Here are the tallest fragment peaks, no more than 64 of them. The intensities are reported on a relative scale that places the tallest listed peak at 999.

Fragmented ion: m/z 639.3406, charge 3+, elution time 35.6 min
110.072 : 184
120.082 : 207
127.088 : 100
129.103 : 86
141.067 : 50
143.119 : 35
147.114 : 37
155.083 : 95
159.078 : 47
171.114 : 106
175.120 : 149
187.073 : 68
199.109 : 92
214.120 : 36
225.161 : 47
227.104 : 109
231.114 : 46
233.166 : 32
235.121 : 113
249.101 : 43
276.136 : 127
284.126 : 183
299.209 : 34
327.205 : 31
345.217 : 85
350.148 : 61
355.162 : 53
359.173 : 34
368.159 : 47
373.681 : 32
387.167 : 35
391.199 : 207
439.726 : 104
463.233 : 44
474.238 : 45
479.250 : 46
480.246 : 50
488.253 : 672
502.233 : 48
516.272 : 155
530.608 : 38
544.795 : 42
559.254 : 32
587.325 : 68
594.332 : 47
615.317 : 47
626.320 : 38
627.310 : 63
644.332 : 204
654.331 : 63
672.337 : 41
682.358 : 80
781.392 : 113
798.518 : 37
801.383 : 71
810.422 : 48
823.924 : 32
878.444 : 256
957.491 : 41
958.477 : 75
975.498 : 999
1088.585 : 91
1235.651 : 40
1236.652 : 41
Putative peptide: LGVGPEGAFLPPHQGFHR
Reliability: 99%
Elemental formula: C89H130N26O22; Calculated monoisotopic mass: 1914.9853 Da; Intensity explained: 80%; Bond coverage: 12 of 17; Species: Homo sapiens; Observed mass: 1915.000 Da; Order not shown by the fragments: L1-G2, P5-E6, G7-A8, G15-H17
Annotated peaks:
110.072 : 184 <imm. H>
120.082 : 207 <imm. F>
127.088 : 100 <GP-CO internal>
129.103 : 86 <unassigned>
141.067 : 50 <unassigned>
143.119 : 35 <a2>
147.114 : 37 <unassigned>
155.083 : 95 <GP internal>
159.078 : 47 <EG-CO internal>
171.114 : 106 <b2>
175.120 : 149 <y1>
187.073 : 68 <EG internal>
199.109 : 92 <PE-CO internal>
214.120 : 36 <GVG internal>
225.161 : 47 <unassigned>
227.104 : 109 <PE internal>
231.114 : 46 <unassigned>
233.166 : 32 <unassigned>
235.121 : 113 <PH internal>
249.101 : 43 <unassigned>
276.136 : 127 <GAF internal>
284.126 : 183 <GPE internal>
299.209 : 34 <a4>
327.205 : 31 <b4>
345.217 : 85 <unassigned>
350.148 : 61 <unassigned>
355.162 : 53 <PEGA internal>
359.173 : 34 <unassigned>
368.159 : 47 <unassigned>
373.681 : 32 <unassigned>
387.167 : 35 <unassigned>
391.199 : 207 <y6^2>
439.726 : 104 <y7^2>
463.233 : 44 <unassigned>
474.238 : 45 <unassigned>
479.250 : 46 <unassigned>
480.246 : 50 <unassigned>
488.253 : 672 <y8^2>
502.233 : 48 <PEGAF internal>
516.272 : 155 <y4>
530.608 : 38 <unassigned>
544.795 : 42 <y9^2>
559.254 : 32 <unassigned>
587.325 : 68 <unassigned>
594.332 : 47 <unassigned>
615.317 : 47 <PEGAFL internal>
626.320 : 38 <unassigned>
627.310 : 63 <y5-NH3>
644.332 : 204 <y5>
654.331 : 63 <unassigned>
672.337 : 41 <unassigned>
682.358 : 80 <y12^2>
781.392 : 113 <y6>
798.518 : 37 <unassigned>
801.383 : 71 <unassigned>
810.422 : 48 <b9-H2O>
823.924 : 32 <y15^2>
878.444 : 256 <y7>
957.491 : 41 <unassigned>
958.477 : 75 <y8-NH3>
975.498 : 999 <y8>
1088.585 : 91 <y9>
1235.651 : 40 <y10>
1236.652 : 41 <y10 13C>

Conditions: Sample species: Homo sapiens. The method of fragmentation was HCD.